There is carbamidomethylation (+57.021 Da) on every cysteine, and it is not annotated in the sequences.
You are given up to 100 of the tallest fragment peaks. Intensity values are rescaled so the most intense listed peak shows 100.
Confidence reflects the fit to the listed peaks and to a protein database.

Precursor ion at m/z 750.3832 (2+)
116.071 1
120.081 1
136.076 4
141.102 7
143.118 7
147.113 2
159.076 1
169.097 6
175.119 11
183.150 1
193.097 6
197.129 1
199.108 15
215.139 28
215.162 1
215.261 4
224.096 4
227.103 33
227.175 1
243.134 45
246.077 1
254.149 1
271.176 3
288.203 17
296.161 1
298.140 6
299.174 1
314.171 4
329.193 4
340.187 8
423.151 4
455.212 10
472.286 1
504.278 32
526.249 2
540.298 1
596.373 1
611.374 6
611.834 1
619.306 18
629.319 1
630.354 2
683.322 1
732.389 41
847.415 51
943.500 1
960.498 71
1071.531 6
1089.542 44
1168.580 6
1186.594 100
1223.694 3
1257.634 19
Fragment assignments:
ion	m/z
y1 +R	175.119
y2 +L	288.203
y4 +SE	504.278
y5 +D	619.306
y6 +L	732.389
y7 +D	847.415
y8 +L	960.498
y9 +E	1089.542
y10 +P	1186.594
y11 +A	1257.634
y11(2+)	629.319
b2 +LE	243.134
b3 +A	314.171
y2-NH3	271.176
y9-H2O	1071.531
y10-H2O	1168.580
b3-H2O	296.161
a2	215.139
int. AP-CO	141.102
int. AP	169.097
int. PE-CO	199.108
int. PE	227.103
int. EAP	298.140
int. PEL	340.187
int. PELD	455.212
int. PELDLD	683.322
Call: LEAPELDLDSELR (almost certain, 99%)
PTMs: none
Formula: C64H106N16O25
Calculated monoisotopic mass: 1498.7515 Da
Error: +0.2 ppm
Explained intensity: 90%
Bond coverage: 10 of 12
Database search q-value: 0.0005
Organism: Mus musculus
Neutral mass: 1498.752 Da

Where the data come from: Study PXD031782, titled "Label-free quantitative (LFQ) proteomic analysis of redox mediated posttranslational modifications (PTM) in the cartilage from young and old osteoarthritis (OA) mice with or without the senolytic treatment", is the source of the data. Material from Mus musculus was analysed. Sample conditions: strain: C57BL/6; material: knee joint cartilage; health: osteoarthritis (anterior cruciate ligament transection). Peptides were generated by digestion with trypsin. Tandem mass spectra were obtained on Q Exactive HF.